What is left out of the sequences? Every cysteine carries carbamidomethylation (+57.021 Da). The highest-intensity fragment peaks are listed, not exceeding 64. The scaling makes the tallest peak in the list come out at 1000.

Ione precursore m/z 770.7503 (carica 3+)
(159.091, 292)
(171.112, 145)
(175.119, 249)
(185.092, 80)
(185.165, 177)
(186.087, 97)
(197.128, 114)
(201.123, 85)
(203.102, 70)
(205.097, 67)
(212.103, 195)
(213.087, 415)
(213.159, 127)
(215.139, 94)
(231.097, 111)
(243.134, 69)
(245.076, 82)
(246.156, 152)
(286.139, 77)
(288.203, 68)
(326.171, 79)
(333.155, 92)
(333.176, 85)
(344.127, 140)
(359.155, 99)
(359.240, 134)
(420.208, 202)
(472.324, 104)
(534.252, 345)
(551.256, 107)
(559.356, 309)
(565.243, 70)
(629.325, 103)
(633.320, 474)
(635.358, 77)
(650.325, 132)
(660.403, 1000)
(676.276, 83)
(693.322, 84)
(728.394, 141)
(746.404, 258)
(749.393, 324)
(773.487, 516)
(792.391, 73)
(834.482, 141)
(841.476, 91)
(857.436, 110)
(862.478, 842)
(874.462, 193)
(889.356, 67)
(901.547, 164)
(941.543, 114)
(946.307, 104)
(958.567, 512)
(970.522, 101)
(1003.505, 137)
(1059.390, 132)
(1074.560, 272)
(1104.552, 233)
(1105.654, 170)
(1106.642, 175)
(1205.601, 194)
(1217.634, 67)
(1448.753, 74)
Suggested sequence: VIVAHDNIPN[Deamidated]MFGQITSLIAR
How sure: firm, 98%
Other contenders: none
PTMs: deamidation on N10
Formula: C103H168N28O30S
Calculated mass: 2309.2202 Da
Intensity explained: 59%
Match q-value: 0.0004
From protein: D-3-phosphoglycerate dehydrogenase (Cthe_3035, A3DJV2)
Organism: Acetivibrio thermocellus
Measured neutral mass: 2309.229 Da
Residues whose order the peaks leave open: V1-I2, V3-N7, P9-N10
Peak identities:
(159.091, 292) (?)
(171.112, 145) (int(VA))
(175.119, 249) (y1)
(185.092, 80) (int(PN[Deamidated]-CO))
(185.165, 177) (a2)
(186.087, 97) (int(GQ))
(197.128, 114) (int(IT-H2O))
(201.123, 85) (int(SL))
(203.102, 70) (?)
(205.097, 67) (int(FG))
(212.103, 195) (?)
(213.087, 415) (int(PN[Deamidated]))
(213.159, 127) (b2)
(215.139, 94) (int(IT))
(231.097, 111) (?)
(243.134, 69) (?)
(245.076, 82) (?)
(246.156, 152) (y2)
(286.139, 77) (?)
(288.203, 68) (?)
(326.171, 79) (int(IPN[Deamidated]))
(333.155, 92) (int(FGQ))
(333.176, 85) (?)
(344.127, 140) (int(PN[Deamidated]M))
(359.155, 99) (?)
(359.240, 134) (y3)
(420.208, 202) (?)
(472.324, 104) (y4)
(534.252, 345) (?)
(551.256, 107) (?)
(559.356, 309) (y5)
(565.243, 70) (?)
(629.325, 103) (?)
(633.320, 474) (?)
(635.358, 77) (?)
(650.325, 132) (?)
(660.403, 1000) (y6)
(676.276, 83) (int(PN[Deamidated]MFGQ))
(693.322, 84) (?)
(728.394, 141) (?)
(746.404, 258) (?)
(749.393, 324) (b7)
(773.487, 516) (y7)
(792.391, 73) (?)
(834.482, 141) (a8)
(841.476, 91) (?)
(857.436, 110) (?)
(862.478, 842) (b8)
(874.462, 193) (?)
(889.356, 67) (?)
(901.547, 164) (y8)
(941.543, 114) (y9-NH3)
(946.307, 104) (?)
(958.567, 512) (y9)
(970.522, 101) (?)
(1003.505, 137) (?)
(1059.390, 132) (?)
(1074.560, 272) (b10)
(1104.552, 233) (?)
(1105.654, 170) (?)
(1106.642, 175) (?)
(1205.601, 194) (b11)
(1217.634, 67) (?)
(1448.753, 74) (y13)

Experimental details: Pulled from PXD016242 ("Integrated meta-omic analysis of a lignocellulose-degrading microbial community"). A cellulose-degrading, methane-producing microbial consortium (SEM1b) enriched from a biogas reactor was grown on spruce cellulose and sampled over its life cycle at eight time points in triplicate flasks. Metaproteomics, with metatranscriptomics and metabolomics, was used to estimate absolute protein and RNA levels and protein-to-RNA ratios per population over time. Sample conditions: organism: SEM1b microbial consortium (Ruminiclostridium thermocellum, Coprothermobacter proteolyticus, Methanothermobacter thermautotrophicus and others); material: cells from culture; medium: spruce cellulose medium; time: 13 h. The peptides result from digestion with trypsin. Data were collected with HCD fragmentation on Q Exactive.